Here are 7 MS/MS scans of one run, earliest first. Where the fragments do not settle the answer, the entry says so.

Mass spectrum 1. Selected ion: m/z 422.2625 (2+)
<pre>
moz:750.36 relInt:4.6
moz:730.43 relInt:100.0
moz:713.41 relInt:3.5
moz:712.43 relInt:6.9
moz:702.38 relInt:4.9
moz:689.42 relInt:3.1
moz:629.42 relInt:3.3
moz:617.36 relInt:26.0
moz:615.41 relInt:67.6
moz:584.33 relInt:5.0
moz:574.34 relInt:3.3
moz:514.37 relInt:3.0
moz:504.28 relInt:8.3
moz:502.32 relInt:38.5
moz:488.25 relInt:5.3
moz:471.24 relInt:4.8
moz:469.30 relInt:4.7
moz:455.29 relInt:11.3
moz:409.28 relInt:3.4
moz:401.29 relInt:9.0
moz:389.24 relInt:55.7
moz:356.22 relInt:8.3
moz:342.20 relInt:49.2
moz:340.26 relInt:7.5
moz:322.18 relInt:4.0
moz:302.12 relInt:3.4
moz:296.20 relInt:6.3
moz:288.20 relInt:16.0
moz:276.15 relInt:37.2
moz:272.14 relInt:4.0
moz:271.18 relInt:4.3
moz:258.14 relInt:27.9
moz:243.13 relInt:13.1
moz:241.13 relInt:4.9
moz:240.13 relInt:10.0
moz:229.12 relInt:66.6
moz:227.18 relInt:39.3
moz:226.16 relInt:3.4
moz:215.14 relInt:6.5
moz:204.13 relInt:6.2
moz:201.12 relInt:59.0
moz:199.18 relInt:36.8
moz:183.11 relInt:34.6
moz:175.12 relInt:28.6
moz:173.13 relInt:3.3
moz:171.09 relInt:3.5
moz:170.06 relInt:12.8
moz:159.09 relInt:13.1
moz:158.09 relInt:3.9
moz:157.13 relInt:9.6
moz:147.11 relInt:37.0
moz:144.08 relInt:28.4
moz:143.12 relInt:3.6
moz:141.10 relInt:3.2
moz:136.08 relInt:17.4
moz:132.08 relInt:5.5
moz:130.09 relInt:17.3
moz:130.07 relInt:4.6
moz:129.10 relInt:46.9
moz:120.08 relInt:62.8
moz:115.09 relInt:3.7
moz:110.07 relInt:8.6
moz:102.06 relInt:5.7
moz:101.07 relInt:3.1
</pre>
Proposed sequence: LDLLLEK
Posterior probability: 0.90
Ions assigned:
147.11,y1
276.15,y2
389.24,y3
502.32,y4
615.41,y5
730.43,y6
229.12,b2
342.20,b3
455.29,b4
129.10,y1-H2O
130.09,y1-NH3
258.14,y2-H2O
712.43,y6-H2O
713.41,y6-NH3
201.12,a2
199.18,int LL-CO
215.14,int LE-CO
227.18,int LL
243.13,int LE
340.26,int LLL
356.22,int LLE
469.30,int LLLE
102.06,imm. E

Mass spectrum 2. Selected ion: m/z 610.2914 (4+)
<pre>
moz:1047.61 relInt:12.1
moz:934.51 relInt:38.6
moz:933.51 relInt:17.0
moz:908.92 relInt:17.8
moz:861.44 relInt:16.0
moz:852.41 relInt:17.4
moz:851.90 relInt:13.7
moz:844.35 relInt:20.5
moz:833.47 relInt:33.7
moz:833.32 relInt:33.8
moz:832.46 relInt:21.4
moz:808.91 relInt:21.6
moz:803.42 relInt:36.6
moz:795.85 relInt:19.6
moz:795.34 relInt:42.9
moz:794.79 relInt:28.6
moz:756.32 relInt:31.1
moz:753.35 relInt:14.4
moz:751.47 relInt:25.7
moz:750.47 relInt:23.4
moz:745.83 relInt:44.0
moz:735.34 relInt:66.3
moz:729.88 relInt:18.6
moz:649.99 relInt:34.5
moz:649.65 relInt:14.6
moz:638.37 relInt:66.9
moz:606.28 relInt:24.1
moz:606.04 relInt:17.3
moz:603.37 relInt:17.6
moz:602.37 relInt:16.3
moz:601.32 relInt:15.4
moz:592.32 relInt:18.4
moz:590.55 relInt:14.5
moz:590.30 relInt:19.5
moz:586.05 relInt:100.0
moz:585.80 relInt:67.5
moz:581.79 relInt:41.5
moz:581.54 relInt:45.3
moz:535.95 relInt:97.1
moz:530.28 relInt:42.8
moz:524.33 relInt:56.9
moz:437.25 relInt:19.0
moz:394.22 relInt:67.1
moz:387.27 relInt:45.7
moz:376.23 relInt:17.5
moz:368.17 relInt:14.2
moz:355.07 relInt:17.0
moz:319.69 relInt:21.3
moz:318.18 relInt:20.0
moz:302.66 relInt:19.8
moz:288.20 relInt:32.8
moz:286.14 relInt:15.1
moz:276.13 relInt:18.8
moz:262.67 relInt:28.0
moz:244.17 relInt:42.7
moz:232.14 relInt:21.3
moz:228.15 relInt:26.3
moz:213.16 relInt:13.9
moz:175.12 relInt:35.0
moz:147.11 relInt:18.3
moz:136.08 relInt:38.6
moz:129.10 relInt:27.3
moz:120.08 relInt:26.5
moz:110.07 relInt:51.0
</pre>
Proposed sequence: RAPS(ph)PEDPERDEEVLNHVLR
Posterior probability: 0.95
Ions assigned:
175.12,y1
288.20,y2
387.27,y3
524.33,y4
262.67,y4++
638.37,y5
319.69,y5++
751.47,y6
376.23,y6++
803.42,y13++
535.95,y13+++
649.65,y16+++
228.15,b2
833.32,b7
844.35,b14++
852.41,y14-NH3++
394.22,b4-H3PO4
735.34,b7-H3PO4
368.17,b7-H3PO4++
745.83,b13-H3PO4++
851.90,b15-H3PO4++
908.92,b16-H3PO4++
585.80,parent-H3PO4++++
606.04,parent-NH3++++
213.16,int VL
756.32,int PERDEE
110.07,imm. H
586.05,parent-H3PO4++++ M+1

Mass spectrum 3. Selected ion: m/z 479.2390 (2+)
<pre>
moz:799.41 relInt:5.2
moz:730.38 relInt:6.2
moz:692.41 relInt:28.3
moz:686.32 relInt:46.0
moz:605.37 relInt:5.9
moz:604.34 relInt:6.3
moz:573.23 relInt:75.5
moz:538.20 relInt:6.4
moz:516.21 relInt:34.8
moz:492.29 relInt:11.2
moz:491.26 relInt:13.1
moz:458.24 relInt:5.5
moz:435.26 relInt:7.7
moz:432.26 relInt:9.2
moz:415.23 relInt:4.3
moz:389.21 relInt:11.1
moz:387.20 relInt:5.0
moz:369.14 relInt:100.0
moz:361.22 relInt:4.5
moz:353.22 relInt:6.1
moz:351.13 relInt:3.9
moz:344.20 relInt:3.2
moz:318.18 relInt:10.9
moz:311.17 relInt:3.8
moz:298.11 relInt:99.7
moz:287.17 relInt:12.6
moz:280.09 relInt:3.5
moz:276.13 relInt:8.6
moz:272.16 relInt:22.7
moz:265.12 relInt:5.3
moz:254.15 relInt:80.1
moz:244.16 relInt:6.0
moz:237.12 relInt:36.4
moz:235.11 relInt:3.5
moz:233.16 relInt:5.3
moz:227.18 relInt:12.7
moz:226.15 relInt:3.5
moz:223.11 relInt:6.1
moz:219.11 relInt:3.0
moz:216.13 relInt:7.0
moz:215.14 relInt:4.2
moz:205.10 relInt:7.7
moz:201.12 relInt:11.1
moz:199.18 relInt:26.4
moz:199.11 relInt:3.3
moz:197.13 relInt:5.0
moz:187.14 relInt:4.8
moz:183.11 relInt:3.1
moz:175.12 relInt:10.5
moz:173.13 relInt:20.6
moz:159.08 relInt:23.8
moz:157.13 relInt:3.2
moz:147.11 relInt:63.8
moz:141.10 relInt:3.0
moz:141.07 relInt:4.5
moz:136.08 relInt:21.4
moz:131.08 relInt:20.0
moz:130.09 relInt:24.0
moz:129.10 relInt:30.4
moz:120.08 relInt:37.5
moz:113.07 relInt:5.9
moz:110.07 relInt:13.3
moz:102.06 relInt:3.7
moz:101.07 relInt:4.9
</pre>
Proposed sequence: ASILGFAC(triox)K
Posterior probability: 0.90
Ions assigned:
147.11,y1
298.11,y2
369.14,y3
516.21,y4
573.23,y5
686.32,y6
799.41,y7
159.08,b2
272.16,b3
129.10,y1-H2O
130.09,y1-NH3
280.09,y2-H2O
351.13,y3-H2O
141.07,b2-H2O
254.15,b3-H2O
131.08,a2
244.16,a3
173.13,int SI-CO
183.11,int SI-H2O
199.18,int IL-CO
201.12,int SI
205.10,int GF
219.11,int FA
227.18,int IL
276.13,int GFA
318.18,int LGF
389.21,int LGFA
120.08,imm. F

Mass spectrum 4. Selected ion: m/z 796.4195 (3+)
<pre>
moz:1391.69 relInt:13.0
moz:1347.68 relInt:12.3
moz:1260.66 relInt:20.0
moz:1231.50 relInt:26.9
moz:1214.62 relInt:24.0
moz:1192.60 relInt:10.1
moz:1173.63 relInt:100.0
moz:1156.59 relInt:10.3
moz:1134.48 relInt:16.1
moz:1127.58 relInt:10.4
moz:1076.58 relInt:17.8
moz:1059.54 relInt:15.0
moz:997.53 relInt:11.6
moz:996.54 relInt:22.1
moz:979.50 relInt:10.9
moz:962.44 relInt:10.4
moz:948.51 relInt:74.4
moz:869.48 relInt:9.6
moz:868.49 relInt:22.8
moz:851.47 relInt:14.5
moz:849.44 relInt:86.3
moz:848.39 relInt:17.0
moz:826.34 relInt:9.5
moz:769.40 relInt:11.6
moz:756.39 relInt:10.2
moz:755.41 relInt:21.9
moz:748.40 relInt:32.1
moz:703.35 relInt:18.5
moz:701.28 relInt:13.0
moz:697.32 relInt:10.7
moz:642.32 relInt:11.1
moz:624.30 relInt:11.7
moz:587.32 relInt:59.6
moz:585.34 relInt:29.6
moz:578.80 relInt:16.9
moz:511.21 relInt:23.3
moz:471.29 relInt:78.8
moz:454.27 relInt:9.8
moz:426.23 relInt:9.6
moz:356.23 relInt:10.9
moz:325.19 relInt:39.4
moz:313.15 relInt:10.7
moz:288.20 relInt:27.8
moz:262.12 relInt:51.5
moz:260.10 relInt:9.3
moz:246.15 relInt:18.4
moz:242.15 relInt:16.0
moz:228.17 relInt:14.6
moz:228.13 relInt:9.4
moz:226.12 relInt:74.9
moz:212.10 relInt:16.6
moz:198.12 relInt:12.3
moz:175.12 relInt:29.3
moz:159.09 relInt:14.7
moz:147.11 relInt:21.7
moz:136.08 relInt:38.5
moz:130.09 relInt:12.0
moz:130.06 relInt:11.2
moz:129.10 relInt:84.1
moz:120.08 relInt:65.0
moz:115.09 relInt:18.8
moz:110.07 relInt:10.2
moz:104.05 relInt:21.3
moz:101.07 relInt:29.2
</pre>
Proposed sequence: VKQN(deam)GNLLQMSPQVTYNPNLK
Posterior probability: 0.75
Lower-ranked matches: VKQNGN(deam)LLQMSPQVTYNPNLK [0.20]
Ions assigned for the first candidate:
147.11,y1
471.29,y4
585.34,y5
748.40,y6
849.44,y7
948.51,y8
1076.58,y9
1173.63,y10
587.32,y10++
1260.66,y11
1391.69,y12
228.17,b2
356.23,b3
642.32,b6
755.41,b7
868.49,b8
996.54,b9
1127.58,b10
1214.62,b11
129.10,y1-H2O
130.09,y1-NH3
454.27,y4-NH3
1059.54,y9-NH3
1156.59,y10-NH3
578.80,y10-NH3++
313.15,b6-NH3++
851.47,b8-NH3
426.23,b8-NH3++
198.12,int PQ-CO
212.10,int NP
226.12,int PQ
228.13,int NL
242.15,int LQ
260.10,int QM
325.19,int PQV
703.35,int PQVTYN
101.07,imm. Q
104.05,imm. M
136.08,imm. Y

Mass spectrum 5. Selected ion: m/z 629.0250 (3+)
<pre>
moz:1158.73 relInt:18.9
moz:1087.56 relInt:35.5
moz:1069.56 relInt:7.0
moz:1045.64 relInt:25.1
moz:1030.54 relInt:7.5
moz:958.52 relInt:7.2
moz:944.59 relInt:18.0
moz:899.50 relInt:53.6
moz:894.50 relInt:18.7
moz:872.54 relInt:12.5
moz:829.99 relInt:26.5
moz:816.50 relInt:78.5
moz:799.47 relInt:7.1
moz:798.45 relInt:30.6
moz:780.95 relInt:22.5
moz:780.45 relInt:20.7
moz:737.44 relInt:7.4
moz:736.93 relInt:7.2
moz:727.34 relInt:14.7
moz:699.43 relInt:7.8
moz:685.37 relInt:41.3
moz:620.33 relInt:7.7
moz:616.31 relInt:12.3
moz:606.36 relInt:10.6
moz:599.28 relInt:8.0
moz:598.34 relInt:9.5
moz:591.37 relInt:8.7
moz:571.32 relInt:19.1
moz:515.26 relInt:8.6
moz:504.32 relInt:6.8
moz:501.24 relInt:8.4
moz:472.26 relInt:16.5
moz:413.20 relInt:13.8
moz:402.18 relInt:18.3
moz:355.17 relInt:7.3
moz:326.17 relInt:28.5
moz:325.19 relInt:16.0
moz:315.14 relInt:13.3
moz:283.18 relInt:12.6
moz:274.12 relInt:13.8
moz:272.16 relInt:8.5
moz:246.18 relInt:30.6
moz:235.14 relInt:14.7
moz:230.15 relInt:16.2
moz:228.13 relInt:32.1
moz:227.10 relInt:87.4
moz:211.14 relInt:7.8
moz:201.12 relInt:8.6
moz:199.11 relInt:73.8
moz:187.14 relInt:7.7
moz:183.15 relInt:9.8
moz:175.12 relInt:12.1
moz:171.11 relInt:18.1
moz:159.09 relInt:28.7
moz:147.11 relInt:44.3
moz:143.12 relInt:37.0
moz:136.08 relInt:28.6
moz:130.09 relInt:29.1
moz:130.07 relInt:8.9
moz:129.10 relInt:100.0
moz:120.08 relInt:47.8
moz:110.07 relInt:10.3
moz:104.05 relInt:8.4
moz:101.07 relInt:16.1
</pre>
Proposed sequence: PEVSWQLTKPLNFVVK
Posterior probability: 0.99
Ions assigned:
147.11,y1
246.18,y2
606.36,y5
816.50,y7
944.59,y8
1045.64,y9
1158.73,y10
736.93,y12++
780.45,y13++
829.99,y14++
894.50,y15++
227.10,b2
326.17,b3
413.20,b4
599.28,b5
727.34,b6
1069.56,b9
129.10,y1-H2O
130.09,y1-NH3
799.47,y7-NH3
199.11,a2
183.15,int PL-CO
211.14,int PL
228.13,int LN
230.15,int TK
274.12,int SW
315.14,int WQ
325.19,int PLN
402.18,int SWQ
472.26,int PLNF
501.24,int VSWQ
515.26,int SWQL
571.32,int PLNFV
101.07,imm. Q
120.08,imm. F
159.09,imm. W
780.95,y13++ M+1

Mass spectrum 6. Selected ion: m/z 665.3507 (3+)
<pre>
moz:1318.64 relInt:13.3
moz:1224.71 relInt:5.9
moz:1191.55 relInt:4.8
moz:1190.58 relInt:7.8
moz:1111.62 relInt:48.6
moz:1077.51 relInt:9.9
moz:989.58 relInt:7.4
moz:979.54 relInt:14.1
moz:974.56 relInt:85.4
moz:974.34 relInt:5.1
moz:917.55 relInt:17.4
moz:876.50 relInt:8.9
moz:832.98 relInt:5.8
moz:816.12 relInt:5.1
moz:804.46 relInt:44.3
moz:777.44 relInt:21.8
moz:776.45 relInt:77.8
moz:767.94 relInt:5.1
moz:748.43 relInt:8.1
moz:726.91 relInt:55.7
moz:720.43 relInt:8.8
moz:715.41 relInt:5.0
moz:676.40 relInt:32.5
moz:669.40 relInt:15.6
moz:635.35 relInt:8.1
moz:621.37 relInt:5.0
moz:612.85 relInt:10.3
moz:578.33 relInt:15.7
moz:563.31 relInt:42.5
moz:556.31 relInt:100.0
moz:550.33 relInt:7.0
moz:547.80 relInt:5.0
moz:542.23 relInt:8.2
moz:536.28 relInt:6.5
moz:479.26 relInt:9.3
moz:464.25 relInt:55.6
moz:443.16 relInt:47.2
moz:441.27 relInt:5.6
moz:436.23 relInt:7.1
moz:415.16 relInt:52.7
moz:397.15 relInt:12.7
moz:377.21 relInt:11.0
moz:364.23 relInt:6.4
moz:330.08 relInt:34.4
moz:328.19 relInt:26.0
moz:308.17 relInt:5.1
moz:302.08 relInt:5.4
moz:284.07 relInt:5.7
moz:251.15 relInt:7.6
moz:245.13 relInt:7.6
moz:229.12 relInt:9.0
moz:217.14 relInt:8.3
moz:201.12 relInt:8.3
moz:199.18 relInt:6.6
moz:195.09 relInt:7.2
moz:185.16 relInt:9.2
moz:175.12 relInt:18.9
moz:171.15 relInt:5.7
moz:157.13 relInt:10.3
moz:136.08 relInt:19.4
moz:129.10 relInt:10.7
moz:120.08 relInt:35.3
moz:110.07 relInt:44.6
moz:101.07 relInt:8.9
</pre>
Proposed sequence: C(pyrocam)DAIVDLIHGIQIVSTTR
Posterior probability: 0.70
Ions assigned:
175.12,y1
377.21,y3
464.25,y4
563.31,y5
676.40,y6
804.46,y7
917.55,y8
974.56,y9
1111.62,y10
556.31,y10++
1224.71,y11
612.85,y11++
669.40,y12++
726.91,y13++
776.45,y14++
832.98,y15++
330.08,b3
443.16,b4
542.23,b5
1077.51,b10
1190.58,b11
1318.64,b12
547.80,y10-NH3++
767.94,y14-NH3++
302.08,a3
415.16,a4
195.09,int HG
201.12,int DL-CO
229.12,int DL
251.15,int IH
308.17,int IHG
328.19,int IVD
364.23,int LIH
436.23,int HGIQ
441.27,int IVDL
479.26,int DLIH
101.07,imm. Q
110.07,imm. H

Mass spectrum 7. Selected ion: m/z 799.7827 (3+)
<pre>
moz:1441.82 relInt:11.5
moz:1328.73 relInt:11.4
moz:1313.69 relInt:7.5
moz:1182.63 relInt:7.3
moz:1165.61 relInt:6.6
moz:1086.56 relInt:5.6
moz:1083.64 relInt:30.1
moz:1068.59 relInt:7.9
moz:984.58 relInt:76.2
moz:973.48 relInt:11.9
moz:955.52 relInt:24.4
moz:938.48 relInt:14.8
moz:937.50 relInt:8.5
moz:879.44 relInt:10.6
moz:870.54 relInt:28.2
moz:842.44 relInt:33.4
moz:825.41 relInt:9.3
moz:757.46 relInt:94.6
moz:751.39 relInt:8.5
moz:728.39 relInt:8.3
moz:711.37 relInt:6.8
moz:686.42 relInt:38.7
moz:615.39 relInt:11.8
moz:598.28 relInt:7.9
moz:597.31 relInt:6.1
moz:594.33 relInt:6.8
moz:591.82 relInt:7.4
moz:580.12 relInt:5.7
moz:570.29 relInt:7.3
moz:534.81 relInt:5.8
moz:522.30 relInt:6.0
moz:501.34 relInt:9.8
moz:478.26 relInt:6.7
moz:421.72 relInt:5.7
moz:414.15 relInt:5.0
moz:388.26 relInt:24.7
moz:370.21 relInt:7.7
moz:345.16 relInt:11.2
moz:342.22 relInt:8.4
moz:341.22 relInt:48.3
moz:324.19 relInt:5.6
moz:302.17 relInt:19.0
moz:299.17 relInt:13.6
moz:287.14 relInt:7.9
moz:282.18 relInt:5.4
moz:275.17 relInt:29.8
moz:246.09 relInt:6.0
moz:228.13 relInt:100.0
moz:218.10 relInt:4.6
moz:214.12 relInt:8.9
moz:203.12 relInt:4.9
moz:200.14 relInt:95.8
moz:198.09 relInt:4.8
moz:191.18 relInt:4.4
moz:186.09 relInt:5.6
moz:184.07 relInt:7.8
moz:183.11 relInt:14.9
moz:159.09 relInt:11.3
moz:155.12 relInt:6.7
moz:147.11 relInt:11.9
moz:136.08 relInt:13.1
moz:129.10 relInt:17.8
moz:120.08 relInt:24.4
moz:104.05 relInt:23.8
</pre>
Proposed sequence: NLLGSATNAILNMVNIAANILGAK selected as M+1
Posterior probability: 0.99
Ions assigned:
147.11,y1
275.17,y3
388.26,y4
501.34,y5
686.42,y7
757.46,y8
870.54,y9
984.58,y10
1083.64,y11
1328.73,y13
1441.82,y14
228.13,b2
341.22,b3
842.44,b9
955.52,b10
1313.69,b13
129.10,y1-H2O
324.19,b3-NH3
825.41,b9-NH3
937.50,b10-H2O
1165.61,b12-NH3
200.14,a2
186.09,int NA
214.12,int VN
218.10,int NM-CO
246.09,int NM
287.14,int ATN
299.17,int NAI
345.16,int NMV
370.21,int NIAA
104.05,imm. M

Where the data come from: Sample from Mus musculus. Conditions of this sample: genotype: wild type; material: intestine; extract: integral membrane fraction (carbonate-extracted); time: adult. The proteins had been digested by trypsin.